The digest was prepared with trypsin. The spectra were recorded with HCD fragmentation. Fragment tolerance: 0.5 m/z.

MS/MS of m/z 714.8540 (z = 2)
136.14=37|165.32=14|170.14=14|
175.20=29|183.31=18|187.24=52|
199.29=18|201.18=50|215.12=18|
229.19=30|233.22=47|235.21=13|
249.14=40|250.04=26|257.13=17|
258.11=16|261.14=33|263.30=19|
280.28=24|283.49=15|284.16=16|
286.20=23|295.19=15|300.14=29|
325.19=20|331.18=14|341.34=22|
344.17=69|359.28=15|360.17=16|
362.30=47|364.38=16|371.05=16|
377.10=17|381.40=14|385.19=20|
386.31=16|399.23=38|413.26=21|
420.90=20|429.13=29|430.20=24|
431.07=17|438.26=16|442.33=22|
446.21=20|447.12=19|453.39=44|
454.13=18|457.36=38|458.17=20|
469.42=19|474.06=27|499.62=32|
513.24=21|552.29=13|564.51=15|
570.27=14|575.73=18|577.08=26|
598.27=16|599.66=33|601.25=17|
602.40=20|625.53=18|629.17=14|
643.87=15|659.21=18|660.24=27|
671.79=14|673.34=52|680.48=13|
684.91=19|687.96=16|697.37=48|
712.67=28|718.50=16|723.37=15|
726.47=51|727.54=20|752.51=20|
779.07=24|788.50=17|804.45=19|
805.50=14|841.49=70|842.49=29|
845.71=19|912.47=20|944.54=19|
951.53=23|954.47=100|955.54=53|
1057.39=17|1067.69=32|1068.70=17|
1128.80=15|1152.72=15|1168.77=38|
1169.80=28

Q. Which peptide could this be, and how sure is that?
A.
#1 LFTIIDSADYDR - confident

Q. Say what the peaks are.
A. 175.20 y1, 453.39 y3, 726.47 y6, 841.49 y7, 954.47 y8, 1067.69 y9, 1168.77 y10, 362.30 b3, 457.36 b4-H2O, 233.22 a2, 136.14 Imm-Y, 727.54 y6 isotope, 842.49 y7 isotope, 955.54 y8 isotope, 1068.70 y9 isotope, 1169.80 y10 isotope